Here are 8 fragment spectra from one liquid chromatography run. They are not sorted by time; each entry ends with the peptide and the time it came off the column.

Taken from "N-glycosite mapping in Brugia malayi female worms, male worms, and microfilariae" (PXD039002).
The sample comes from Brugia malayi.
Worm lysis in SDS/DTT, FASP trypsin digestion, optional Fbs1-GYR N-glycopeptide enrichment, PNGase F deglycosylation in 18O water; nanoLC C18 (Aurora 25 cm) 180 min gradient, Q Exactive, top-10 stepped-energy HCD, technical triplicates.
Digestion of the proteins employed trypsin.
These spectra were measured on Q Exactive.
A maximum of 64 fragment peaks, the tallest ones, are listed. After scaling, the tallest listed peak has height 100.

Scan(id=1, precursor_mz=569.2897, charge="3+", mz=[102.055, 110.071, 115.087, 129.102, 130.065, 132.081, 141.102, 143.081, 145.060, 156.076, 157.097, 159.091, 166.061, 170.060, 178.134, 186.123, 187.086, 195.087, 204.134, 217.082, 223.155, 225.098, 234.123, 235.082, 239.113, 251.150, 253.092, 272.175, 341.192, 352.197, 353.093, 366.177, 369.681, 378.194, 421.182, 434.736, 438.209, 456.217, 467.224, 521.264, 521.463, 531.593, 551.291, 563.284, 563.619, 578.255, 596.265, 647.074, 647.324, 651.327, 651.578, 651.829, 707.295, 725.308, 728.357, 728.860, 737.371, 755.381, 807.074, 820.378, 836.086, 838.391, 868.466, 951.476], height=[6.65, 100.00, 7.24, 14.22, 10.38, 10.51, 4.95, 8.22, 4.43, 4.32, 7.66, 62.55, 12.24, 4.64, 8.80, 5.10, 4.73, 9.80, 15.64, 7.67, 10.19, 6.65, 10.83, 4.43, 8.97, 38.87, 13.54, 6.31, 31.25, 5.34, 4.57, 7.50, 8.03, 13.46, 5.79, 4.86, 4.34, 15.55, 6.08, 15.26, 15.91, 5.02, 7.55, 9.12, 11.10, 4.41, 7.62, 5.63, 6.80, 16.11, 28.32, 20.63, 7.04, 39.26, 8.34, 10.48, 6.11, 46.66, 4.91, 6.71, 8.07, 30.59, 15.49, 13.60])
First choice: LHTDEELLWLDHGK
Est. probability: 0.99
What each peak is:
  102.055 immonium E
  110.071 immonium H
  129.102 y1-H2O+
  159.091 immonium W
  186.123 y2-H2O+
  195.087 int HG
  204.134 y2+
  217.082 int TD
  223.155 a2+
  225.098 int DH-CO
  239.113 int HT
  251.150 b2+
  253.092 int DH
  341.192 y3+
  352.197 b3+
  366.177 int LDH
  369.681 y6-NH3++
  378.194 y6++
  434.736 y7++
  438.209 y4-H2O+
  456.217 y4+
  467.224 b4+
  531.593 y13+++
  551.291 y5-H2O+
  563.284 precursor-H2O+++
  563.619 precursor-H2O+++ iso1
  578.255 b5-H2O+
  596.265 b5+
  707.295 b6-H2O+
  725.308 b6+
  728.357 y12++
  728.860 y12++ iso1
  737.371 y6-H2O+
  755.381 y6+
  820.378 b7-H2O+
  838.391 b7+
  868.466 y7+
  951.476 b8+
tR = 161.2 min

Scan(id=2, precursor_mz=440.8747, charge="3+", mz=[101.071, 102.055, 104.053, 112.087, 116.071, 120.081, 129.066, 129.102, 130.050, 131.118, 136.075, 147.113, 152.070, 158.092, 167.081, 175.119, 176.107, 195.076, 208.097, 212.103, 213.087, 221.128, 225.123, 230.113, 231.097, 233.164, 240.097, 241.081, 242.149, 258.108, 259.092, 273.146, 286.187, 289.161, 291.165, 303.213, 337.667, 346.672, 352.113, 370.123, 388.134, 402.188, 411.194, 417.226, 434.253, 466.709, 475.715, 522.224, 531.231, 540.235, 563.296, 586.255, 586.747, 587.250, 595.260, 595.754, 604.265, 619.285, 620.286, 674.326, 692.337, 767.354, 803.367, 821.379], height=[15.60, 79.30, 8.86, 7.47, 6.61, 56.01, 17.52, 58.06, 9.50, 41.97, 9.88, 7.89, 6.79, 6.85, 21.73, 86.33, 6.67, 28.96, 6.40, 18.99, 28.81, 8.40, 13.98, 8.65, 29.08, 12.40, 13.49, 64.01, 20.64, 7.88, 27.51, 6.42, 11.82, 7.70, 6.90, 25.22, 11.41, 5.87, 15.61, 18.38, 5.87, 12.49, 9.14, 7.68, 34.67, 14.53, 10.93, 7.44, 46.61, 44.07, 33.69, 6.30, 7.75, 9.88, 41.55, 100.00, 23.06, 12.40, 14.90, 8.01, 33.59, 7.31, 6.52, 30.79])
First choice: IQEEEEEMKR
Est. probability: 0.99
What each peak is:
  101.071 immonium Q
  102.055 immonium E
  104.053 immonium M
  112.087 immonium R-NH3
  158.092 y1-NH3+
  175.119 y1+
  225.123 b2-NH3+
  230.113 int QE-CO
  231.097 int EE-CO
  240.097 int QE-H2O
  241.081 int EE-H2O
  242.149 b2+
  258.108 int QE
  259.092 int EE
  273.146 y4-H2O++
  286.187 y2-NH3+
  303.213 y2+
  337.667 y5-H2O++
  346.672 y5++
  370.123 int EEE-H2O
  388.134 int EEE
  402.188 y6-H2O++
  411.194 y6++
  417.226 y3-NH3+
  434.253 y3+
  466.709 y7-H2O++
  475.715 y7++
  531.231 y8-H2O++
  540.235 y8++
  563.296 y4+
  595.260 y9-H2O++
  595.754 y9-NH3++
  604.265 y9++
  674.326 y5-H2O+
  692.337 y5+
  803.367 y6-H2O+
  821.379 y6+
tR = 121.3 min

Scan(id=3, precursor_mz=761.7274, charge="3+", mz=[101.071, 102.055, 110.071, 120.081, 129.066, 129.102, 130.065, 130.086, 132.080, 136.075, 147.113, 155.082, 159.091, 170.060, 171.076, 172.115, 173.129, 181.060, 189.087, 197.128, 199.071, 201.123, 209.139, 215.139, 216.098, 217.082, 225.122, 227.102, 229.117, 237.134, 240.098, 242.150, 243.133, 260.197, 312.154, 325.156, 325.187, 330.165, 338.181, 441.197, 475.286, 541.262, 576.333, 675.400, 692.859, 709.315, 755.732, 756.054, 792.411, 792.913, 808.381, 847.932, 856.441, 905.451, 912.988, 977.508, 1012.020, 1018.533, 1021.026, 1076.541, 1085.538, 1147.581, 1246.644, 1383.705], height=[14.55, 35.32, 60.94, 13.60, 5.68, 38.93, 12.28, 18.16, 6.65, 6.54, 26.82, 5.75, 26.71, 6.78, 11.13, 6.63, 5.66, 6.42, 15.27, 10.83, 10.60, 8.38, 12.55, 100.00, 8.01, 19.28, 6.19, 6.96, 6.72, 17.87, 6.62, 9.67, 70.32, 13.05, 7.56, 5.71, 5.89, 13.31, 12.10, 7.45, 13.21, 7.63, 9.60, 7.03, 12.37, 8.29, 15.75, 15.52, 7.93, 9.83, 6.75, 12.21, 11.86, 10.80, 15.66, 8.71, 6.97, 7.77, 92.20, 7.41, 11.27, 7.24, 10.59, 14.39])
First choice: LESELQTVHVELDDVTSQLK
Est. probability: 0.99
What each peak is:
  101.071 immonium Q
  102.055 immonium E
  110.071 immonium H
  129.102 y1-H2O+
  130.086 y1-NH3+
  147.113 y1+
  171.076 int TS-H2O
  173.129 int TV-CO
  189.087 int TS
  199.071 int ES-H2O
  201.123 int TV
  209.139 int VH-CO
  215.139 a2+
  216.098 int SQ
  217.082 int ES
  225.122 b2-H2O+
  229.117 int VE
  237.134 int VH
  242.150 int LQ
  243.133 b2+
  260.197 y2+
  312.154 b3-H2O+
  330.165 b3+
  338.181 int TVH
  441.197 b4-H2O+
  475.286 y4+
  576.333 y5+
  675.400 y6+
  755.732 precursor-H2O+++
  756.054 precursor-NH3+++
  792.411 y14++
  792.913 y14++ iso1
  847.932 y15-NH3++
  856.441 y15++
  905.451 y8+
  912.988 y16++
  977.508 y17++
  1012.020 y18-H2O++
  1018.533 y9+
  1021.026 y18++
  1076.541 y19-H2O++
  1085.538 y19++
  1147.581 y10+
  1246.644 y11+
  1383.705 y12+
tR = 160.4 min

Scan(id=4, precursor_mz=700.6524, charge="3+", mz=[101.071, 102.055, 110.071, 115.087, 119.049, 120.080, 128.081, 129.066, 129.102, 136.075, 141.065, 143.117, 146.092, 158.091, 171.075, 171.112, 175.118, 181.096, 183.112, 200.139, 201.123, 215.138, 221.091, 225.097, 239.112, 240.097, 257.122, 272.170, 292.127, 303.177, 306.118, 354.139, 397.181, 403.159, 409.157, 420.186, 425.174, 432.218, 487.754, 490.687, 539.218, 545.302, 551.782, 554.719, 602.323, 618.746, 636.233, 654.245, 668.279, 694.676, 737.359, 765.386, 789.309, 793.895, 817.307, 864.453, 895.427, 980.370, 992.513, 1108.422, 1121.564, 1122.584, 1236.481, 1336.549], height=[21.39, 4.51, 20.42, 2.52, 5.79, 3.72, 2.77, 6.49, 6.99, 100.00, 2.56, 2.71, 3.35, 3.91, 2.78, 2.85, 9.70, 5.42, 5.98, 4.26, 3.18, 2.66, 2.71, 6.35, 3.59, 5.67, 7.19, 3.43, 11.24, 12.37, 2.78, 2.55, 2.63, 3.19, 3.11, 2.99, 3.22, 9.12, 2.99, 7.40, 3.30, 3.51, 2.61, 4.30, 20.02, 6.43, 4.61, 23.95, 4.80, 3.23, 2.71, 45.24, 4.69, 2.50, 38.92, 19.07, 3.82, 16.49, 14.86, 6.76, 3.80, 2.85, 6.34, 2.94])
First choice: HSEANDYYQQVYGLEQR
Est. probability: 0.99
What each peak is:
  101.071 immonium Q
  102.055 immonium E
  110.071 immonium H
  136.075 immonium Y
  143.117 int GL-CO
  158.091 y1-NH3+
  171.112 int GL
  175.118 y1+
  221.091 int YG
  225.097 b2+
  257.122 int QQ
  292.127 int YQ
  303.177 y2+
  354.139 b3+
  397.181 a4+
  409.157 b7++
  420.186 int YQQ
  425.174 b4+
  432.218 y3+
  487.754 y8-H2O++
  490.687 b8++
  539.218 b5+
  545.302 y4+
  551.782 y9-H2O++
  554.719 b9++
  602.323 y5+
  618.746 b10++
  636.233 b6-H2O+
  654.245 b6+
  668.279 b11++
  765.386 y6+
  789.309 a7+
  817.307 b7+
  864.453 y7+
  980.370 b8+
  992.513 y8+
  1108.422 b9+
  1236.481 b10+
tR = 136.8 min

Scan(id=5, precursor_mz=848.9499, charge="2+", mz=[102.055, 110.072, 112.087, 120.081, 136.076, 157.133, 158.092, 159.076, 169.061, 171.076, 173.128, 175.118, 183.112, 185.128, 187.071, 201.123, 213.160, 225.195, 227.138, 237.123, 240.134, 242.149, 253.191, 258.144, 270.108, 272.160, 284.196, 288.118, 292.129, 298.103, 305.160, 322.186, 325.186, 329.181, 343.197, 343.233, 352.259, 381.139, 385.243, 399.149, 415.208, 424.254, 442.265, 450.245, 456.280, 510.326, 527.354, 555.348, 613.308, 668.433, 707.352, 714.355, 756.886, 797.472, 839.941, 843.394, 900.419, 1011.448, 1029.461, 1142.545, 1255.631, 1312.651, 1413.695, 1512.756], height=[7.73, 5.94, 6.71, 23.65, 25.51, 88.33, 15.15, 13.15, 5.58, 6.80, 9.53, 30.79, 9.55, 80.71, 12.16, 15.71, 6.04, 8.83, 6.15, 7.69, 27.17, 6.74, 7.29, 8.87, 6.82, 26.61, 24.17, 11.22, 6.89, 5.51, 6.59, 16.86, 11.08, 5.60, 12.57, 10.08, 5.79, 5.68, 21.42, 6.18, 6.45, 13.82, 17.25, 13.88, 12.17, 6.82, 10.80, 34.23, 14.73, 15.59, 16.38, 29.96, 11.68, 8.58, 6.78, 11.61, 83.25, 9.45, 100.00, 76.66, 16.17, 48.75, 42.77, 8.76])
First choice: AIVTGLIEGETYQFR
Est. probability: 0.99
What each peak is:
  102.055 immonium E
  112.087 immonium R-NH3
  120.081 immonium F
  136.076 immonium Y
  157.133 a2+
  158.092 y1-NH3+
  159.076 int TG
  169.061 int EG-H2O
  173.128 int VT-CO
  175.118 y1+
  183.112 int VT-H2O
  185.128 b2+
  187.071 int EG
  201.123 int VT
  213.160 int IV
  240.134 int VTG-H2O
  258.144 int VTG
  270.108 int GET-H2O
  272.160 int TGL
  284.196 b3+
  288.118 int GET
  292.129 int YQ
  305.160 y2-NH3+
  322.186 y2+
  385.243 b4+
  424.254 b5-H2O+
  442.265 b5+
  450.245 y3+
  527.354 a6+
  555.348 b6+
  613.308 y4+
  668.433 b7+
  707.352 y12++
  714.355 y5+
  756.886 y13++
  797.472 b8+
  839.941 precursor-H2O++
  843.394 y6+
  900.419 y7+
  1011.448 y8-H2O+
  1029.461 y8+
  1142.545 y9+
  1255.631 y10+
  1312.651 y11+
  1413.695 y12+
  1512.756 y13+
tR = 148.7 min

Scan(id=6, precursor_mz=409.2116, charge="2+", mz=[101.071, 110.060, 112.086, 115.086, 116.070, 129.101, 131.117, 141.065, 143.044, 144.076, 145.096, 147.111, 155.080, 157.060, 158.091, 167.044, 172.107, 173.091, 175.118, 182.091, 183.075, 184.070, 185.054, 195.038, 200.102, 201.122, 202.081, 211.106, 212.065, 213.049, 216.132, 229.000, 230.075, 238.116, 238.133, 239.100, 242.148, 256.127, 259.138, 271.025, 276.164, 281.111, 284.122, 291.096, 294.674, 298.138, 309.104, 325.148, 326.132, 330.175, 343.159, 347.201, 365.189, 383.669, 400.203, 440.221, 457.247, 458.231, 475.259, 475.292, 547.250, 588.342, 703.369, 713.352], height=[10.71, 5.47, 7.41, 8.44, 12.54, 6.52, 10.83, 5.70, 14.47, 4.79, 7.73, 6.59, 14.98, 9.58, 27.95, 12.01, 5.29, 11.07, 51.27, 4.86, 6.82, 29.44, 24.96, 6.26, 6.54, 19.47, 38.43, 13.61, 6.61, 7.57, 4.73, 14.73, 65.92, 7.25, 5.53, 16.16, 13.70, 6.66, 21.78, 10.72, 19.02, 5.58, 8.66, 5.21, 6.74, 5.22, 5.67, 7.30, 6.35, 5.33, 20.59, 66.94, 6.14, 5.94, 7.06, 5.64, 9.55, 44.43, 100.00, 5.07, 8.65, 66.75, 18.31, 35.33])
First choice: NDLQATR
Est. probability: 0.99
What each peak is:
  101.071 immonium Q
  112.086 immonium R-NH3
  145.096 int AT-CO
  155.080 int AT-H2O
  158.091 y1-NH3+
  172.107 int QA-CO
  173.091 int AT
  175.118 y1+
  200.102 int QA
  202.081 a2+
  212.065 b2-H2O+
  213.049 b2-NH3+
  230.075 b2+
  238.133 y4++
  242.148 int LQ
  259.138 y2-NH3+
  276.164 y2+
  294.674 y5++
  325.148 b3-H2O+
  326.132 b3-NH3+
  330.175 y3-NH3+
  343.159 b3+
  347.201 y3+
  400.203 precursor-H2O++
  457.247 y4-H2O+
  458.231 y4-NH3+
  475.259 y4+
  588.342 y5+
  703.369 y6+
tR = 17.9 min

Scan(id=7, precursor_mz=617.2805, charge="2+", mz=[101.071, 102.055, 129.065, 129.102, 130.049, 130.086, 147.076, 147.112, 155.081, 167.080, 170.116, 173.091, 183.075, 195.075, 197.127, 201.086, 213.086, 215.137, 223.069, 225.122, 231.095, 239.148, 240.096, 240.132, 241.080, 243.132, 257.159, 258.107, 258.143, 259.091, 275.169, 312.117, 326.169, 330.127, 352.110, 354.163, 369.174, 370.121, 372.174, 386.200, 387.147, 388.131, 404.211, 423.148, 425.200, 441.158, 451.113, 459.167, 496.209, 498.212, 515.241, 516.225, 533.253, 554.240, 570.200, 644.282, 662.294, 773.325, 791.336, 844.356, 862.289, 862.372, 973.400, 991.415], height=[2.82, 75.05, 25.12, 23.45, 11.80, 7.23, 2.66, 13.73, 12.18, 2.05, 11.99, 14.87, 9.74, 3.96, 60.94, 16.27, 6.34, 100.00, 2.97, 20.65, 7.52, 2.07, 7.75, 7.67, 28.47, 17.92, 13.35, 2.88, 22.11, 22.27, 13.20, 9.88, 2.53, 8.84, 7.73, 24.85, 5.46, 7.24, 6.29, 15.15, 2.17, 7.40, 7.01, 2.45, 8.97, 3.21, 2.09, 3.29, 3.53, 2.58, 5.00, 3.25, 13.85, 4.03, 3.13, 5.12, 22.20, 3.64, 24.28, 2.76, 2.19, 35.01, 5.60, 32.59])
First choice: EIEAEEEEQK
Est. probability: 0.99
What each peak is:
  101.071 immonium Q
  102.055 a1+
  129.102 y1-H2O+
  130.086 y1-NH3+
  147.112 y1+
  173.091 int EA-CO
  183.075 int EA-H2O
  201.086 int EA
  215.137 a2+
  225.122 b2-H2O+
  231.095 int EE-CO
  240.096 int EQ-H2O
  241.080 int EE-H2O
  243.132 b2+
  257.159 y2-H2O+
  258.107 int EQ
  258.143 y2-NH3+
  259.091 int EE
  275.169 y2+
  312.117 int EAE-H2O
  330.127 int EAE
  354.163 b3-H2O+
  370.121 int EEE-H2O
  372.174 b3+
  386.200 y3-H2O+
  387.147 int EEQ
  388.131 int EEE
  404.211 y3+
  425.200 b4-H2O+
  459.167 int EAEE
  496.209 y8++
  515.241 y4-H2O+
  516.225 y4-NH3+
  533.253 y4+
  554.240 b5-H2O+
  644.282 y5-H2O+
  662.294 y5+
  773.325 y6-H2O+
  791.336 y6+
  844.356 y7-H2O+
  862.372 y7+
  973.400 y8-H2O+
  991.415 y8+
tR = 26.0 min

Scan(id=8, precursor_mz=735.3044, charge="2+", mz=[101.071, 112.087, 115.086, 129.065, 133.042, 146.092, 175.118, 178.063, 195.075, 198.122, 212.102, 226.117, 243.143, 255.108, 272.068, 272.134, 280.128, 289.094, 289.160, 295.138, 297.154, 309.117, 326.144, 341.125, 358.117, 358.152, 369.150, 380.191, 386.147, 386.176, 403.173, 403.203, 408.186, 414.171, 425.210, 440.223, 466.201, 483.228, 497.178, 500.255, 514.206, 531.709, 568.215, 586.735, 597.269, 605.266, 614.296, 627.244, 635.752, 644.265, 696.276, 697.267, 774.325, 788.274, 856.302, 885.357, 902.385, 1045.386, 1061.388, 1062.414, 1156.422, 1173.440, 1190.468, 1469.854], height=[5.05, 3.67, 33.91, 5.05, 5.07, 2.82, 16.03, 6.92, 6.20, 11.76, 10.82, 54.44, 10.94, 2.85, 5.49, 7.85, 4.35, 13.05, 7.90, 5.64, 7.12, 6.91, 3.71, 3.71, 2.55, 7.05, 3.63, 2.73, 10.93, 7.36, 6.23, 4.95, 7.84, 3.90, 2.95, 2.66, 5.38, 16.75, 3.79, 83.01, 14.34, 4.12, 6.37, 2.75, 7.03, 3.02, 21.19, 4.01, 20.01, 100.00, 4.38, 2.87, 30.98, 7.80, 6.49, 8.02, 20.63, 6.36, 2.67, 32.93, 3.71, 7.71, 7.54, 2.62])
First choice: (-17.03)-QAPQC(+57.02)QC(+57.02)NPNNR
Est. probability: 0.99
What each peak is:
  101.071 immonium Q
  112.087 immonium R-NH3
  133.042 immonium C(cam)
  175.118 y1+
  198.122 int PQ-CO
  212.102 int NP
  226.117 int PQ
  272.134 y2-NH3+
  280.128 b3+
  289.094 int QC(+57.02)
  289.160 y2+
  297.154 int APQ
  326.144 int NPN
  380.191 a4+
  386.147 int PQC(+57.02)
  386.176 y3-NH3+
  403.203 y3+
  408.186 b4+
  483.228 y4-NH3+
  500.255 y4+
  514.206 int PQC(+57.02)Q
  531.709 y8++
  568.215 b5+
  597.269 y5-NH3+
  614.296 y5+
  635.752 y10-NH3++
  644.265 y10++
  696.276 b6+
  774.325 y6+
  788.274 int PQC(+57.02)QC(+57.02)N
  856.302 b7+
  885.357 y7-NH3+
  902.385 y7+
  1045.386 y8-NH3+
  1062.414 y8+
  1173.440 y9-NH3+
  1190.468 y9+
tR = 42.2 min